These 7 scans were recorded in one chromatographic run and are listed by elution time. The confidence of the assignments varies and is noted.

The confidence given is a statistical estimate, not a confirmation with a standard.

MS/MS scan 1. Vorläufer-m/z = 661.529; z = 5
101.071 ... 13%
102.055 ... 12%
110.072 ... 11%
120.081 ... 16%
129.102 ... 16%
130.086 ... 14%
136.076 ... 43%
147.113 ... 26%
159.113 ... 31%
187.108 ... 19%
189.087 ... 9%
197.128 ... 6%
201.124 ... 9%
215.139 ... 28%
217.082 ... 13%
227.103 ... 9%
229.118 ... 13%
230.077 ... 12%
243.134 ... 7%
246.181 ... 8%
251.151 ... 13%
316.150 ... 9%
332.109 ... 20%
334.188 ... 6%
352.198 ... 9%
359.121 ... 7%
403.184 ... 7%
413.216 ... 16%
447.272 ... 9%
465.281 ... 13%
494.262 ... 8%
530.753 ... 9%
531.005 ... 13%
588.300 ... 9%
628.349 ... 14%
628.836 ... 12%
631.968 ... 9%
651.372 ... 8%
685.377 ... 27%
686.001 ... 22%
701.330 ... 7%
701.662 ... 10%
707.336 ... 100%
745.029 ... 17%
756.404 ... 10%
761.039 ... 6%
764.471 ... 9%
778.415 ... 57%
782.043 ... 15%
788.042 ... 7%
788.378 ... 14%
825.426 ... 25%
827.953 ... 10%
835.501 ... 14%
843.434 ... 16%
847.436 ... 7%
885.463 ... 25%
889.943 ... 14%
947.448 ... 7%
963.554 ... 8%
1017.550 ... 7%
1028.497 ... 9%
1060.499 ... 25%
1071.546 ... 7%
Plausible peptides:
#1 LHTIYQSVELPETHQM[+15.9949]LLQTC[+57.0215]RDFAEK - 90%
Explained intensity: 63%
Source protein: Short-chain specific acyl-CoA dehydrogenase, mitochondrial (ACADS, P16219)
Peak assignments:
101.071 ... 13% "immonium Q"
102.055 ... 12% "immonium E"
110.072 ... 11% "immonium H"
120.081 ... 16% "immonium F"
129.102 ... 16% "y1-18"
130.086 ... 14% "y1-17"
136.076 ... 43% "immonium Y"
147.113 ... 26% "y1"
159.113 ... 31% "internal-SV-28"
187.108 ... 19% "internal-SV"
189.087 ... 9% "?"
197.128 ... 6% "internal-TI-18"
201.124 ... 9% "internal-VE-28"
215.139 ... 28% "internal-TI"
217.082 ... 13% "?"
227.103 ... 9% "internal-PE"
229.118 ... 13% "internal-VE"
230.077 ... 12% "?"
243.134 ... 7% "internal-EL"
246.181 ... 8% "?"
251.151 ... 13% "b2"
316.150 ... 9% "internal-SVE"
332.109 ... 20% "?"
334.188 ... 6% "b3-18"
352.198 ... 9% "b3"
359.121 ... 7% "?"
403.184 ... 7% "?"
413.216 ... 16% "b7-18^2+"
447.272 ... 9% "b4-18"
465.281 ... 13% "b4"
494.262 ... 8% "y4"
530.753 ... 9% "?"
531.005 ... 13% "?"
588.300 ... 9% "?"
628.349 ... 14% "b5"
628.836 ... 12% "?"
631.968 ... 9% "y15^3+"
651.372 ... 8% "?"
685.377 ... 27% "?"
686.001 ... 22% "?"
701.330 ... 7% "?"
701.662 ... 10% "?"
707.336 ... 100% "y17^3+"
745.029 ... 17% "y18^3+"
756.404 ... 10% "b6"
761.039 ... 6% "?"
764.471 ... 9% "?"
778.415 ... 57% "?"
782.043 ... 15% "?"
788.042 ... 7% "y19^3+"
788.378 ... 14% "y19^3+ M+1"
825.426 ... 25% "b7-18"
827.953 ... 10% "?"
835.501 ... 14% "?"
843.434 ... 16% "b7"
847.436 ... 7% "?"
885.463 ... 25% "?"
889.943 ... 14% "?"
947.448 ... 7% "y15^2+"
963.554 ... 8% "?"
1017.550 ... 7% "?"
1028.497 ... 9% "y17-64^2+"
1060.499 ... 25% "y17^2+"
1071.546 ... 7% "b9"

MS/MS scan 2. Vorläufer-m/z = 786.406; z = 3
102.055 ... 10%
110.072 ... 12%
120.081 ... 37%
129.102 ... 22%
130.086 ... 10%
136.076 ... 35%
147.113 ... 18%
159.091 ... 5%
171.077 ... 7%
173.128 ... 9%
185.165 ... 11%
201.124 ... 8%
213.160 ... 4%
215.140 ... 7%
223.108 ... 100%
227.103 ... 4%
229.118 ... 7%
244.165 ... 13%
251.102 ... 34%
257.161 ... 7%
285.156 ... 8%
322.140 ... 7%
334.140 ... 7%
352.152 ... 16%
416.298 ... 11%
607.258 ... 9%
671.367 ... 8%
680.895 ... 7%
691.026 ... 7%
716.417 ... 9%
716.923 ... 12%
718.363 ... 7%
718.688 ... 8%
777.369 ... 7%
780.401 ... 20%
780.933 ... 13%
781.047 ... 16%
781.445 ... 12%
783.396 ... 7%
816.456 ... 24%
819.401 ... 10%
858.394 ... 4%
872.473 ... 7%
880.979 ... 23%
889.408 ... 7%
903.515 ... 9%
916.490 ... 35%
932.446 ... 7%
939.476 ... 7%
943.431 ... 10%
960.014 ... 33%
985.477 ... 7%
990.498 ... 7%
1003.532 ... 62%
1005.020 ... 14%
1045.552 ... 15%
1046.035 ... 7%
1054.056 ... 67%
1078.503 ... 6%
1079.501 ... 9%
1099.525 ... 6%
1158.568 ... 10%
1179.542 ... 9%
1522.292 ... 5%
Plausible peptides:
#1 SYTSSAEAEASRLTATSIDRLK - 99%
Explained intensity: 67%
Source protein: Apolipoprotein L3 (APOL3, O95236)
Peak assignments:
102.055 ... 10% "immonium E"
110.072 ... 12% "?"
120.081 ... 37% "?"
129.102 ... 22% "y1-18"
130.086 ... 10% "y1-17"
136.076 ... 35% "immonium Y"
147.113 ... 18% "y1"
159.091 ... 5% "?"
171.077 ... 7% "?"
173.128 ... 9% "internal-SI-28"
185.165 ... 11% "?"
201.124 ... 8% "internal-SI"
213.160 ... 4% "?"
215.140 ... 7% "internal-LT"
223.108 ... 100% "a2"
227.103 ... 4% "?"
229.118 ... 7% "internal-ID"
244.165 ... 13% "?"
251.102 ... 34% "b2"
257.161 ... 7% "y4-18^2+"
285.156 ... 8% "?"
322.140 ... 7% "?"
334.140 ... 7% "b3-18"
352.152 ... 16% "b3"
416.298 ... 11% "y3"
607.258 ... 9% "?"
671.367 ... 8% "?"
680.895 ... 7% "y12^2+"
691.026 ... 7% "?"
716.417 ... 9% "y13^2+"
716.923 ... 12% "y13^2+ M+1"
718.363 ... 7% "?"
718.688 ... 8% "?"
777.369 ... 7% "?"
780.401 ... 20% "precursor-18^3+"
780.933 ... 13% "y14^2+"
781.047 ... 16% "?"
781.445 ... 12% "?"
783.396 ... 7% "?"
816.456 ... 24% "y15^2+"
819.401 ... 10% "?"
858.394 ... 4% "?"
872.473 ... 7% "y16-17^2+"
880.979 ... 23% "y16^2+"
889.408 ... 7% "?"
903.515 ... 9% "y8"
916.490 ... 35% "y17^2+"
932.446 ... 7% "?"
939.476 ... 7% "?"
943.431 ... 10% "?"
960.014 ... 33% "y18^2+"
985.477 ... 7% "?"
990.498 ... 7% "?"
1003.532 ... 62% "y19^2+"
1005.020 ... 14% "?"
1045.552 ... 15% "y20-17^2+"
1046.035 ... 7% "?"
1054.056 ... 67% "y20^2+"
1078.503 ... 6% "?"
1079.501 ... 9% "?"
1099.525 ... 6% "?"
1158.568 ... 10% "?"
1179.542 ... 9% "?"
1522.292 ... 5% "?"

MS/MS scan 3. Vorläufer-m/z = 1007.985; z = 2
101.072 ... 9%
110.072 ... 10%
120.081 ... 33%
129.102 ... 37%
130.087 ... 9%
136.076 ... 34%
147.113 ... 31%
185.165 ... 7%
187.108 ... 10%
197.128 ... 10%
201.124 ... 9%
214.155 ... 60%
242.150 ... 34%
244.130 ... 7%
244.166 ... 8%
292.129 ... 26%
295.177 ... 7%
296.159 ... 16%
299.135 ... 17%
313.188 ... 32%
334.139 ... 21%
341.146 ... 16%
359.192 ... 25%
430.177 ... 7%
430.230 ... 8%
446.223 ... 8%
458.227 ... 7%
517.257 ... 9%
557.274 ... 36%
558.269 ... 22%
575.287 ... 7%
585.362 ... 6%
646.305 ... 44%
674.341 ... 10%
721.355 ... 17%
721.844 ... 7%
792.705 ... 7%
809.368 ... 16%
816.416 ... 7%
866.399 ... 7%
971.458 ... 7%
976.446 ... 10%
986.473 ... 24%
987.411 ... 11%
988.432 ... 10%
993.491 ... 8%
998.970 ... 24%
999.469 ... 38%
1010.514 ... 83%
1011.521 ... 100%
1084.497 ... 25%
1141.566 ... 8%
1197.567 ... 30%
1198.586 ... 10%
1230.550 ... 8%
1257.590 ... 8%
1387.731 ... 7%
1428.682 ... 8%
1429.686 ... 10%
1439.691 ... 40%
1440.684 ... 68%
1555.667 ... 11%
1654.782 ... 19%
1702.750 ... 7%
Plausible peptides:
#1 QIAFDPSNMPPGIEASPDK via the M+1 peak - 90%
Explained intensity: 68%
Source protein: Catalase (CAT, P04040)
Peak assignments:
101.072 ... 9% "a1"
110.072 ... 10% "?"
120.081 ... 33% "immonium F"
129.102 ... 37% "y1-18"
130.087 ... 9% "y1-17"
136.076 ... 34% "?"
147.113 ... 31% "y1"
185.165 ... 7% "?"
187.108 ... 10% "?"
197.128 ... 10% "?"
201.124 ... 9% "?"
214.155 ... 60% "a2"
242.150 ... 34% "b2"
244.130 ... 7% "y2-18"
244.166 ... 8% "?"
292.129 ... 26% "?"
295.177 ... 7% "b3-18"
296.159 ... 16% "b3-17"
299.135 ... 17% "internal-PSN"
313.188 ... 32% "b3"
334.139 ... 21% "internal-AFD"
341.146 ... 16% "?"
359.192 ... 25% "y3"
430.177 ... 7% "internal-PSNM"
430.230 ... 8% "?"
446.223 ... 8% "y4"
458.227 ... 7% "?"
517.257 ... 9% "y5"
557.274 ... 36% "b5-18"
558.269 ... 22% "?"
575.287 ... 7% "b5"
585.362 ... 6% "?"
646.305 ... 44% "y6"
674.341 ... 10% "?"
721.355 ... 17% "?"
721.844 ... 7% "?"
792.705 ... 7% "?"
809.368 ... 16% "?"
816.416 ... 7% "y8"
866.399 ... 7% "?"
971.458 ... 7% "?"
976.446 ... 10% "?"
986.473 ... 24% "?"
987.411 ... 11% "b9-17"
988.432 ... 10% "?"
993.491 ... 8% "y10-17"
998.970 ... 24% "precursor-17^2+"
999.469 ... 38% "precursor-17^2+ M+1"
1010.514 ... 83% "y10"
1011.521 ... 100% "y10 M+1"
1084.497 ... 25% "b10-17"
1141.566 ... 8% "y11"
1197.567 ... 30% "?"
1198.586 ... 10% "?"
1230.550 ... 8% "?"
1257.590 ... 8% "?"
1387.731 ... 7% "?"
1428.682 ... 8% "?"
1429.686 ... 10% "?"
1439.691 ... 40% "y14"
1440.684 ... 68% "y14 M+1"
1555.667 ... 11% "?"
1654.782 ... 19% "?"
1702.750 ... 7% "?"

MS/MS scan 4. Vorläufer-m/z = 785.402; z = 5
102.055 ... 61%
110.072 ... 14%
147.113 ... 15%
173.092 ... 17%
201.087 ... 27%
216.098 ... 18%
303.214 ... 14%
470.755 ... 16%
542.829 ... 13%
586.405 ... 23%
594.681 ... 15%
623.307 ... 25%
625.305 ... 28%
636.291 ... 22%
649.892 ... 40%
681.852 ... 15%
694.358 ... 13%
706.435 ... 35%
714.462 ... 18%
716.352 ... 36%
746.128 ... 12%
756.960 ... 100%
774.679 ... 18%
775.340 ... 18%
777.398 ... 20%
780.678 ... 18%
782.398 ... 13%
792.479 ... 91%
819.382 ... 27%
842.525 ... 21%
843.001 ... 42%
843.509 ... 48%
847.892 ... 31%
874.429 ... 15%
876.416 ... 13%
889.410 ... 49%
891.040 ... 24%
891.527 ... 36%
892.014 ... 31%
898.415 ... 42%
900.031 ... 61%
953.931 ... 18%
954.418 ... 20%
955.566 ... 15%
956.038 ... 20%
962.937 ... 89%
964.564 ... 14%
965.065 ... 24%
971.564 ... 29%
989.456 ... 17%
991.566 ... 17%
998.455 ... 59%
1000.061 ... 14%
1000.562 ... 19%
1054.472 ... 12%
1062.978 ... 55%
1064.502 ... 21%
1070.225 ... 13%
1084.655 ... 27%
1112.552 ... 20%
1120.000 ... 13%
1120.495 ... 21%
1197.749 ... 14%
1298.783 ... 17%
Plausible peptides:
#1 SARLC[+57.0215]QPEGIHIC[+57.0215]DGTEAENTATLTLLEQQGLIRK - 99%
Explained intensity: 77%
Source protein: Phosphoenolpyruvate carboxykinase [GTP], mitochondrial (PCK2, Q16822)
Peak assignments:
102.055 ... 61% "immonium E"
110.072 ... 14% "immonium H"
147.113 ... 15% "y1"
173.092 ... 17% "internal-TA"
201.087 ... 27% "internal-EA"
216.098 ... 18% "internal-NT"
303.214 ... 14% "y2"
470.755 ... 16% "?"
542.829 ... 13% "y9^2+"
586.405 ... 23% "y5"
594.681 ... 15% "?"
623.307 ... 25% "?"
625.305 ... 28% "b11^2+"
636.291 ... 22% "?"
649.892 ... 40% "y11^2+"
681.852 ... 15% "b12^2+"
694.358 ... 13% "?"
706.435 ... 35% "y12^2+"
714.462 ... 18% "y6"
716.352 ... 36% "b6"
746.128 ... 12% "?"
756.960 ... 100% "y13^2+"
774.679 ... 18% "?"
775.340 ... 18% "?"
777.398 ... 20% "?"
780.678 ... 18% "b21^3+"
782.398 ... 13% "?"
792.479 ... 91% "y14^2+"
819.382 ... 27% "b14^2+"
842.525 ... 21% "y7"
843.001 ... 42% "y15^2+"
843.509 ... 48% "y15^2+ M+1"
847.892 ... 31% "b15^2+"
874.429 ... 15% "?"
876.416 ... 13% "?"
889.410 ... 49% "b16-18^2+"
891.040 ... 24% "?"
891.527 ... 36% "?"
892.014 ... 31% "?"
898.415 ... 42% "b16^2+"
900.031 ... 61% "y16^2+"
953.931 ... 18% "b17-18^2+"
954.418 ... 20% "b17-17^2+"
955.566 ... 15% "?"
956.038 ... 20% "y17-17^2+"
962.937 ... 89% "b17^2+"
964.564 ... 14% "?"
965.065 ... 24% "?"
971.564 ... 29% "y8"
989.456 ... 17% "b18-18^2+"
991.566 ... 17% "?"
998.455 ... 59% "b18^2+"
1000.061 ... 14% "y18^2+"
1000.562 ... 19% "y18^2+ M+1"
1054.472 ... 12% "b19-17^2+"
1062.978 ... 55% "b19^2+"
1064.502 ... 21% "?"
1070.225 ... 13% "?"
1084.655 ... 27% "y9"
1112.552 ... 20% "b10"
1120.000 ... 13% "b20^2+"
1120.495 ... 21% "b20^2+ M+1"
1197.749 ... 14% "?"
1298.783 ... 17% "y11"

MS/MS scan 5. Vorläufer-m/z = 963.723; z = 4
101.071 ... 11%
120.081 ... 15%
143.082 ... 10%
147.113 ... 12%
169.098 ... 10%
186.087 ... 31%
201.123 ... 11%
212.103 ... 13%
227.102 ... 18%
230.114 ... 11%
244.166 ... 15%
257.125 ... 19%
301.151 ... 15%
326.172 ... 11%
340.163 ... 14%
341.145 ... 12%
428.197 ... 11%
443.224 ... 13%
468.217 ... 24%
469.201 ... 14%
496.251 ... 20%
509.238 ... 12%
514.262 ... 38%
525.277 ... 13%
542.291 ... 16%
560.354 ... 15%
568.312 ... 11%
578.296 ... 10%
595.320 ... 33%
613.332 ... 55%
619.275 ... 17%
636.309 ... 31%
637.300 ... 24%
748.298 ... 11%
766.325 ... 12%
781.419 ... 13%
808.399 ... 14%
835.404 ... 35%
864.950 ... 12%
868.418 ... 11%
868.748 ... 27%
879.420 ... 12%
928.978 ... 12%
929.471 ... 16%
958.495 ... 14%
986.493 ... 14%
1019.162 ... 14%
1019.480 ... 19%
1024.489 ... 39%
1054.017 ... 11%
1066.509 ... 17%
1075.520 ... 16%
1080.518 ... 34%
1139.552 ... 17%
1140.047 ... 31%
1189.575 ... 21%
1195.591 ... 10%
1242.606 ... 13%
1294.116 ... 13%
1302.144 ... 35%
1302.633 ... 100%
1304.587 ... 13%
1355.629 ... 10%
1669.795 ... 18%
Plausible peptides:
#1 AAATQAVPAPNQQPEVFC[+57.0215]N[+0.9840]QIFINNEWHDAVSRK - 65%
#2 AAATQAVPAPNQQPEVFC[+57.0215]NQ[+0.9840]IFINNEWHDAVSRK - 25%
Source protein: Aldehyde dehydrogenase, mitochondrial (ALDH2, P05091)
Peak assignments, assuming the first:
101.071 ... 11% "immonium Q"
120.081 ... 15% "immonium F"
143.082 ... 10% "b2"
147.113 ... 12% "y1"
169.098 ... 10% "internal-PA"
186.087 ... 31% "?"
201.123 ... 11% "?"
212.103 ... 13% "internal-PN"
227.102 ... 18% "internal-PE"
230.114 ... 11% "internal-TQ"
244.166 ... 15% "?"
257.125 ... 19% "internal-QQ"
301.151 ... 15% "internal-ATQ"
326.172 ... 11% "internal-PEV"
340.163 ... 14% "internal-PNQ"
341.145 ... 12% "?"
428.197 ... 11% "?"
443.224 ... 13% "b5"
468.217 ... 24% "?"
469.201 ... 14% "?"
496.251 ... 20% "b6-18"
509.238 ... 12% "?"
514.262 ... 38% "b6"
525.277 ... 13% "?"
542.291 ... 16% "?"
560.354 ... 15% "y5"
568.312 ... 11% "?"
578.296 ... 10% "?"
595.320 ... 33% "b7-18"
613.332 ... 55% "b7"
619.275 ... 17% "?"
636.309 ... 31% "internal-PAPNQQ"
637.300 ... 24% "?"
748.298 ... 11% "internal-PEVFC[+57.0215]N[+0.9840]"
766.325 ... 12% "?"
781.419 ... 13% "b9"
808.399 ... 14% "y13^2+"
835.404 ... 35% "?"
864.950 ... 12% "y14^2+"
868.418 ... 11% "?"
868.748 ... 27% "y21^3+"
879.420 ... 12% "?"
928.978 ... 12% "y15^2+"
929.471 ... 16% "?"
958.495 ... 14% "?"
986.493 ... 14% "y16^2+"
1019.162 ... 14% "?"
1019.480 ... 19% "?"
1024.489 ... 39% "y25^3+"
1054.017 ... 11% "?"
1066.509 ... 17% "y17^2+"
1075.520 ... 16% "?"
1080.518 ... 34% "y27^3+"
1139.552 ... 17% "?"
1140.047 ... 31% "y18^2+"
1189.575 ... 21% "y19^2+"
1195.591 ... 10% "?"
1242.606 ... 13% "?"
1294.116 ... 13% "y21-17^2+"
1302.144 ... 35% "?"
1302.633 ... 100% "y21^2+"
1304.587 ... 13% "?"
1355.629 ... 10% "y11"
1669.795 ... 18% "y28^2+"

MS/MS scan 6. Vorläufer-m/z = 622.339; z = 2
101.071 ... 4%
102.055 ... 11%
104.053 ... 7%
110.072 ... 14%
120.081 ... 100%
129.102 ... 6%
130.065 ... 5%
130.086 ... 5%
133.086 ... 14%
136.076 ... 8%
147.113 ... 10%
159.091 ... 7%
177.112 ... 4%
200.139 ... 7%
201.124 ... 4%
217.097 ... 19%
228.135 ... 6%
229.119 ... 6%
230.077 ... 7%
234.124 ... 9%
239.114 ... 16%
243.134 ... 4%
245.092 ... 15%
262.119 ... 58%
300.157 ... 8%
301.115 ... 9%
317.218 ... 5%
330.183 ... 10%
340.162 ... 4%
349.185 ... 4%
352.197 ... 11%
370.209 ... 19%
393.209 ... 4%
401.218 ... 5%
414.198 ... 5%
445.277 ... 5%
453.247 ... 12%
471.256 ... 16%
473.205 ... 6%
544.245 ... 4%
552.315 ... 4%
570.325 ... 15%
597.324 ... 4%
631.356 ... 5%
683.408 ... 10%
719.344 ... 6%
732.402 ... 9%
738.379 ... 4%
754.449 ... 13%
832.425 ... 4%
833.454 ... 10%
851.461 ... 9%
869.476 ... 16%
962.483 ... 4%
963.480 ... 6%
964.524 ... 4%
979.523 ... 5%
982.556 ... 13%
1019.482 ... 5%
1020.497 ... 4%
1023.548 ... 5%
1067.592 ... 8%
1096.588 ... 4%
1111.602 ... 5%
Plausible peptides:
#1 FNLDALVTHTL - 99%
Explained intensity: 62%
Source protein: All-trans-retinol dehydrogenase [NAD(+)] ADH4 (ADH4, P08319)
Peak assignments:
101.071 ... 4% "?"
102.055 ... 11% "?"
104.053 ... 7% "?"
110.072 ... 14% "immonium H"
120.081 ... 100% "immonium F"
129.102 ... 6% "?"
130.065 ... 5% "?"
130.086 ... 5% "?"
133.086 ... 14% "?"
136.076 ... 8% "?"
147.113 ... 10% "?"
159.091 ... 7% "?"
177.112 ... 4% "?"
200.139 ... 7% "internal-NL-28"
201.124 ... 4% "internal-VT"
217.097 ... 19% "?"
228.135 ... 6% "internal-NL"
229.119 ... 6% "internal-LD"
230.077 ... 7% "?"
234.124 ... 9% "a2"
239.114 ... 16% "internal-TH"
243.134 ... 4% "?"
245.092 ... 15% "b2-17"
262.119 ... 58% "b2"
300.157 ... 8% "internal-LDA"
301.115 ... 9% "?"
317.218 ... 5% "?"
330.183 ... 10% "?"
340.162 ... 4% "internal-THT"
349.185 ... 4% "?"
352.197 ... 11% "y3-18"
370.209 ... 19% "y3"
393.209 ... 4% "?"
401.218 ... 5% "?"
414.198 ... 5% "internal-NLDA"
445.277 ... 5% "?"
453.247 ... 12% "y4-18"
471.256 ... 16% "y4"
473.205 ... 6% "b4-17"
544.245 ... 4% "b5-17"
552.315 ... 4% "y5-18"
570.325 ... 15% "y5"
597.324 ... 4% "?"
631.356 ... 5% "?"
683.408 ... 10% "y6"
719.344 ... 6% "?"
732.402 ... 9% "?"
738.379 ... 4% "?"
754.449 ... 13% "y7"
832.425 ... 4% "?"
833.454 ... 10% "?"
851.461 ... 9% "y8-18"
869.476 ... 16% "y8"
962.483 ... 4% "?"
963.480 ... 6% "?"
964.524 ... 4% "?"
979.523 ... 5% "?"
982.556 ... 13% "y9"
1019.482 ... 5% "?"
1020.497 ... 4% "?"
1023.548 ... 5% "?"
1067.592 ... 8% "?"
1096.588 ... 4% "?"
1111.602 ... 5% "?"

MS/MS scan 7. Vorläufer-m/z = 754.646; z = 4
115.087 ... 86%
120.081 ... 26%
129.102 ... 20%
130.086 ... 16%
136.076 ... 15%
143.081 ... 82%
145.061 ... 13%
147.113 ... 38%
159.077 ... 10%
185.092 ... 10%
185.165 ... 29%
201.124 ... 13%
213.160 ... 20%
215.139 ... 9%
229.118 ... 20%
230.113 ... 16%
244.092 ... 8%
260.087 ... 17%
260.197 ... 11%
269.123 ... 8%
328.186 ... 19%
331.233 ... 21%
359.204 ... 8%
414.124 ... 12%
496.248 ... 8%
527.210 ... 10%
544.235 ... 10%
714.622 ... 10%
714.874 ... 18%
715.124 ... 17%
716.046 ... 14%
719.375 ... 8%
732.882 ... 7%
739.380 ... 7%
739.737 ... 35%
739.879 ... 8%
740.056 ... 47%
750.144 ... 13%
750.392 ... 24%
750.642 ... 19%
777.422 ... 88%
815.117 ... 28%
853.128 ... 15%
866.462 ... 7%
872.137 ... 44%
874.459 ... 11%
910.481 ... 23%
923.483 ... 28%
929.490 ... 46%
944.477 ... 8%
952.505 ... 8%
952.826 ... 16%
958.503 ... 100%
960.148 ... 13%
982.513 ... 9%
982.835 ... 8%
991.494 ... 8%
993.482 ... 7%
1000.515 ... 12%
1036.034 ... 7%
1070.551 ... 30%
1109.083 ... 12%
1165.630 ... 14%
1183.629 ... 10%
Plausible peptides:
#1 AASGDGNILALAVDASRARC[+57.0215]TVGEITDALK - 90%
Explained intensity: 61%
Source protein: Methylmalonyl-CoA mutase, mitochondrial (MMUT, P22033)
Peak assignments:
115.087 ... 86% "a2"
120.081 ... 26% "?"
129.102 ... 20% "y1-18"
130.086 ... 16% "y1-17"
136.076 ... 15% "?"
143.081 ... 82% "b2"
145.061 ... 13% "internal-SG"
147.113 ... 38% "y1"
159.077 ... 10% "internal-AS"
185.092 ... 10% "?"
185.165 ... 29% "?"
201.124 ... 13% "internal-TV"
213.160 ... 20% "?"
215.139 ... 9% "internal-IT"
229.118 ... 20% "?"
230.113 ... 16% "b3"
244.092 ... 8% "?"
260.087 ... 17% "internal-SGD"
260.197 ... 11% "y2"
269.123 ... 8% "b4-18"
328.186 ... 19% "?"
331.233 ... 21% "y3"
359.204 ... 8% "?"
414.124 ... 12% "?"
496.248 ... 8% "?"
527.210 ... 10% "?"
544.235 ... 10% "?"
714.622 ... 10% "?"
714.874 ... 18% "?"
715.124 ... 17% "?"
716.046 ... 14% "y20^3+"
719.375 ... 8% "?"
732.882 ... 7% "?"
739.380 ... 7% "?"
739.737 ... 35% "?"
739.879 ... 8% "?"
740.056 ... 47% "?"
750.144 ... 13% "precursor-18^4+"
750.392 ... 24% "precursor-17^4+"
750.642 ... 19% "precursor-17^4+ M+1"
777.422 ... 88% "y22^3+"
815.117 ... 28% "y23^3+"
853.128 ... 15% "y24^3+"
866.462 ... 7% "?"
872.137 ... 44% "y25^3+"
874.459 ... 11% "y16^2+"
910.481 ... 23% "y26^3+"
923.483 ... 28% "?"
929.490 ... 46% "y27^3+"
944.477 ... 8% "?"
952.505 ... 8% "?"
952.826 ... 16% "?"
958.503 ... 100% "y28^3+"
960.148 ... 13% "?"
982.513 ... 9% "?"
982.835 ... 8% "?"
991.494 ... 8% "?"
993.482 ... 7% "?"
1000.515 ... 12% "?"
1036.034 ... 7% "?"
1070.551 ... 30% "?"
1109.083 ... 12% "y21^2+"
1165.630 ... 14% "y22^2+"
1183.629 ... 10% "?"

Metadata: Material from Homo sapiens was analysed. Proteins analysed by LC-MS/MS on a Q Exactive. Conditions of this sample: method: Q Exactive, LC-MS/MS. Fragmentation | HCD.